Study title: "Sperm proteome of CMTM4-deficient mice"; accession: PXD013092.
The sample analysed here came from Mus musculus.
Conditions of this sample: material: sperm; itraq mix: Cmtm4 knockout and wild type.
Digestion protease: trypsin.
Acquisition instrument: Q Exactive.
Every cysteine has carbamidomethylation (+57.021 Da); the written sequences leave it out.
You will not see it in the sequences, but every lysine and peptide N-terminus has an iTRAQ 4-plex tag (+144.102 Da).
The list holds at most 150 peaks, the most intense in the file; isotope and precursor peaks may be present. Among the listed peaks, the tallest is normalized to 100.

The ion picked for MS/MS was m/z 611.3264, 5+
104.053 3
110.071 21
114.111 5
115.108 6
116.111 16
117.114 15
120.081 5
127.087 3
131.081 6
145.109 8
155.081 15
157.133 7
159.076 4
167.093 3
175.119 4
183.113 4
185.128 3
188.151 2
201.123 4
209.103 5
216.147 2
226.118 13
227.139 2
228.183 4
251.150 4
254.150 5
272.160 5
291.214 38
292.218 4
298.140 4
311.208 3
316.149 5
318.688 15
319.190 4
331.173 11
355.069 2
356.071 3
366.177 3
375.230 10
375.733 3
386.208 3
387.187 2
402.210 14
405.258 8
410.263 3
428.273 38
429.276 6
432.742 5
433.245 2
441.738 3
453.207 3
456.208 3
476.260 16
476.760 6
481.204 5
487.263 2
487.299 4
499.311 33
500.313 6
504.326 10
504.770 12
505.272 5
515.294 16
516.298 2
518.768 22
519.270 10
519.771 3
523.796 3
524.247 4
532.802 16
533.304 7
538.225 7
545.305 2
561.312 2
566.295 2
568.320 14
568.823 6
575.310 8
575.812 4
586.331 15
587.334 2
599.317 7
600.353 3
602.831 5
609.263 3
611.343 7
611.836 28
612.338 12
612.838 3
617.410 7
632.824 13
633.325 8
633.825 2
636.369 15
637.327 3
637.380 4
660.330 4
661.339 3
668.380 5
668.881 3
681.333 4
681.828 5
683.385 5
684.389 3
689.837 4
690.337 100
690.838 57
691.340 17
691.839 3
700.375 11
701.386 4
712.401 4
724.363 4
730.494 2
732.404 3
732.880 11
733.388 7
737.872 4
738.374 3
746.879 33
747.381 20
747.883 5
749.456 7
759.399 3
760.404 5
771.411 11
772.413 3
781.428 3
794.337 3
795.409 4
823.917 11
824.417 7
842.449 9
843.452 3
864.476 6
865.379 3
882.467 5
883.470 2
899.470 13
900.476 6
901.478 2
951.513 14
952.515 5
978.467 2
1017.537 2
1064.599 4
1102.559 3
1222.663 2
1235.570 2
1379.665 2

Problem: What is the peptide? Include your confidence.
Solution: ADALANAAGHLDDLPGALSALSDLHAHK [99%]

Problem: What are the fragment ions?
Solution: 291.21 (y_1+), 428.27 (y_2+), 499.31 (y_3+), 636.37 (y_4+), 318.69 (y_4++), 749.46 (y_5+), 375.23 (y_5++), 864.48 (y_6+), 432.74 (y_6++), 951.51 (y_7+), 476.26 (y_7++), 1064.60 (y_8+), 532.80 (y_8++), 568.32 (y_9++), 1222.66 (y_10+), 668.38 (y_11++), 732.40 (y_13++), 216.15 (b_1+), 331.17 (b_2+), 402.21 (b_3+), 515.29 (b_4+), 586.33 (b_5+), 700.38 (b_6+), 771.41 (b_7+), 842.45 (b_8+), 899.47 (b_9+), 518.77 (b_10++), 575.31 (b_11++), 632.82 (b_12++), 1379.67 (b_13+), 690.34 (b_13++), 746.88 (b_14++), 795.41 (b_15++), 823.92 (b_16++), 410.26 (y_2-H2O+), 523.80 (y_8-H2O++), 602.83 (y_10-H2O++), 681.33 (b_13-H2O++), 681.83 (b_13-NH3++), 737.87 (b_14-H2O++), 188.15 (a_1+), 487.30 (a_4+), 127.09 (int. PG-CO), 131.08 (int. SA-CO), 155.08 (int. PG), 157.13 (int. AL-CO), 159.08 (int. SA), 183.11 (int. LS-H2O), 185.13 (int. AL), 201.12 (int. LS), 209.10 (int. HA), 226.12 (int. PGA), 251.15 (int. HL), 254.15 (int. ALS-H2O), 272.16 (int. ALS), 298.14 (int. LSD-H2O), 316.15 (int. LSD), 366.18 (int. HLD), 387.19 (int. ALSD), 453.21 (int. SDLH), 481.20 (int. HLDD), 110.07 (imm. H), 145.11 (cleaved tag), 114.11 (tag reporter), 115.11 (tag reporter), 116.11 (tag reporter), 117.11 (tag reporter), 292.22 (y_1+ isotope), 319.19 (y_4++ isotope), 375.73 (y_5++ isotope), 429.28 (y_2+ isotope), 433.25 (y_6++ isotope), 476.76 (y_7++ isotope), 500.31 (y_3+ isotope), 516.30 (b_4+ isotope), 519.27 (b_10++ isotope), 519.77 (b_10++ 2nd isotope), 533.30 (y_8++ isotope), 568.82 (y_9++ isotope), 575.81 (b_11++ isotope), 587.33 (b_5+ isotope), 633.33 (b_12++ isotope), 633.83 (b_12++ 2nd isotope), 668.88 (y_11++ isotope), 690.84 (b_13++ isotope), 691.34 (b_13++ 2nd isotope), 691.84 (b_13++ 3rd isotope), 738.37 (b_14-H2O++ isotope), 747.38 (b_14++ isotope), 747.88 (b_14++ 2nd isotope), 772.41 (b_7+ isotope), 824.42 (b_16++ isotope), 843.45 (b_8+ isotope), 900.48 (b_9+ isotope), 901.48 (b_9+ 2nd isotope), 952.52 (y_7+ isotope)

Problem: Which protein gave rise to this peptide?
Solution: Alpha globin 1 (Hba-a1, Q91VB8), residues 64 to 91; number of other genes with the same peptide: 5.